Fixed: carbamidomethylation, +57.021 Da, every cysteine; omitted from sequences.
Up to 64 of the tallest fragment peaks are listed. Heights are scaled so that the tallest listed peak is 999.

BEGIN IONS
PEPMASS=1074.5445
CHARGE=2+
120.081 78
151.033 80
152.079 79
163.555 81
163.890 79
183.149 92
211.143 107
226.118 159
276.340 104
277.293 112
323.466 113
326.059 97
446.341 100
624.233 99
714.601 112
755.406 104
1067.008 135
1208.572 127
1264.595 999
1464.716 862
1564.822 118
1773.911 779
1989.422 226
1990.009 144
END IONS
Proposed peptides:
  GSVMPLVSIGPDCSLFEAIR: tentative
Neutral mass: 2147.074 Da
Explained peaks:
1264.595: y11
1464.716: y13
1773.911: y16
226.118: b3-18
211.143: internal-PL
183.149: internal-PL-28
120.081: F immonium

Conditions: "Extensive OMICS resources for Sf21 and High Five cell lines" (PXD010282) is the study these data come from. The study covers Spodoptera frugiperda and Trichoplusia ni. Recorded for this sample: strain: High Five; material: cells; extract: tryptic peptides, high pH reversed-phase prefractionated; method: MaxQuant Andromeda peak list, HCD FTMS. Digested with trypsin. Fragment peaks have been charge-reduced to 1+ wherever their charge could be determined.